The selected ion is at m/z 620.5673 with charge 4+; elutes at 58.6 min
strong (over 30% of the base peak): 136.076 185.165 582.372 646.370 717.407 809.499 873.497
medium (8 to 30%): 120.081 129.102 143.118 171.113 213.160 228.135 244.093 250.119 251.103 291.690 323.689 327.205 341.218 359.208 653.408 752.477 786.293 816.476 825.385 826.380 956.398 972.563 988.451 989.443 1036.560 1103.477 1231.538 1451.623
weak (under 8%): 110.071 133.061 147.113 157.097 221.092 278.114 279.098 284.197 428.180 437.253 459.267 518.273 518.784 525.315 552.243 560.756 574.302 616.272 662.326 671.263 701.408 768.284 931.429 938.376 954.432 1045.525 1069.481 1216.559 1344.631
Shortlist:
* VINYLRDYYDQYGVAPM(+15.99)VRK (fairly confident, 90%)
Share of listed intensity explained: 70%
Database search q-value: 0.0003
Residues whose order the peaks leave open: V1-I2, Y4-Q11, P16-R19
Assignments:
y1-H2O 129.102
immonium Y 136.076
internal VA-CO 143.118
y1 147.113
internal GV 157.097
internal VA 171.113
a2 185.165
b2 213.160
internal YG 221.092
internal IN 228.135
internal DQ 244.093
internal NY-CO 250.119
internal DY-CO 251.103
internal NY 278.114
internal DY 279.098
y5-CH4SO^2+ 291.690
y5^2+ 323.689
b3 327.205
y6^2+ 359.208
y8^2+ 437.253
y9^2+ 518.784
y10-NH3^2+ 574.302
y5-CH4SO 582.372
y5 646.370
y6-CH4SO 653.408
y6 717.407
y7-CH4SO 752.477
y8-CH4SO 809.499
y7 816.476
y8 873.497
y9-CH4SO 972.563
y9 1036.560

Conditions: Proteolysis was carried out with trypsin. Fragmentation by HCD; spectra measured on Orbitrap Exploris 480.